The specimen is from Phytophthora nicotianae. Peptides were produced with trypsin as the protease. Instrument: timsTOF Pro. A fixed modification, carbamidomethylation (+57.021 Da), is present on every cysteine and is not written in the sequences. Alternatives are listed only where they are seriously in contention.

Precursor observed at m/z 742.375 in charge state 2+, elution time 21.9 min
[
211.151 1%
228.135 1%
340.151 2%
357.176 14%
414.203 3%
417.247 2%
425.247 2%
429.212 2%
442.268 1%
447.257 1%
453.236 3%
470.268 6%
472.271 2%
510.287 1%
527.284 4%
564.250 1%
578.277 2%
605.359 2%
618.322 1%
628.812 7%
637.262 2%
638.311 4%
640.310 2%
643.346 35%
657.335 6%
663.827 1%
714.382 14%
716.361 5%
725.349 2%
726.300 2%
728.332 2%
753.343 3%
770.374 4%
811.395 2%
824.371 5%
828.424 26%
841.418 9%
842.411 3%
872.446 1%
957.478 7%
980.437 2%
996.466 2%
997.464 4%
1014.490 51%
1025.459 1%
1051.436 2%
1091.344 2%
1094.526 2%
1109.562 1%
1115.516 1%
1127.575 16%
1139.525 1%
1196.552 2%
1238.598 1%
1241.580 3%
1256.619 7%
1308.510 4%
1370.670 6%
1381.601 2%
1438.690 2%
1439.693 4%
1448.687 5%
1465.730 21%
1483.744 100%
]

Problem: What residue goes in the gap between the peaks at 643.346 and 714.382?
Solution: The gap is 71.036, which matches alanine (A), residue mass 71.037.

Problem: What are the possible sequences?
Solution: LNELGENAPEELR, 99%

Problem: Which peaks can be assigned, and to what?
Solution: 417.247 (y3) | 643.346 (y5) | 714.382 (y6) | 828.424 (y7) | 957.478 (y8) | 1014.490 (y9) | 1127.575 (y10) | 1256.619 (y11) | 628.812 (y11++) | 1370.670 (y12) | 228.135 (b2) | 357.176 (b3) | 470.268 (b4) | 527.284 (b5) | 770.374 (b7) | 841.418 (b8) | 1196.552 (b11) | 811.395 (y7-NH3) | 996.466 (y9-H2O) | 997.464 (y9-NH3) | 1109.562 (y10-H2O) | 1238.598 (y11-H2O) | 340.151 (b3-NH3) | 453.236 (b4-NH3) | 638.311 (b6-H2O) | 753.343 (b7-NH3) | 824.371 (b8-NH3) | 442.268 (a4) | 1483.744 (prec) | 414.203 (internal NELG)